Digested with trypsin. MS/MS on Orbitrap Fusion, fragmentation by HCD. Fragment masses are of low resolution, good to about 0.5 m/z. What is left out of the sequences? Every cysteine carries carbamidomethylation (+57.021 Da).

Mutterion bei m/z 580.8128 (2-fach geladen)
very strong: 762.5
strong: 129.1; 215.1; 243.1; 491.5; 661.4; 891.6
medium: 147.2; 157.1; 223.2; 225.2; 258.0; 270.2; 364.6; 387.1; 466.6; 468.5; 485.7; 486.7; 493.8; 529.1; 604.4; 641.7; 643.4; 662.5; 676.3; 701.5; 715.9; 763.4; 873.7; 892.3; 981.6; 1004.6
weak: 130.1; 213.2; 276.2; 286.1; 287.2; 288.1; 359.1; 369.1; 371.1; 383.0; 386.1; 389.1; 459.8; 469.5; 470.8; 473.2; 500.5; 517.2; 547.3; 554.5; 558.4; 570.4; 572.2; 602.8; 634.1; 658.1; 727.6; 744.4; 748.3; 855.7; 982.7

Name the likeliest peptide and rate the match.
1. GVIETGGGTIEK (prob. 99%)

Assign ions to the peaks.
129.1	a2+
147.2	y1+
157.1	b2+
270.2	b3+
276.2	y2+
473.2	y4-NH3+
500.5	b5+
547.3	y5+
604.4	y6+
643.4	y7-H2O+ or a8+
661.4	y7+
662.5	y7+ 13C
762.5	y8+
763.4	y8+ 13C
891.6	y9+
1004.6	y10+

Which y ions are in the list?
y1, y2, y5, y6, y7, y8, y9 and y10.

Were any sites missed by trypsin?
None were missed.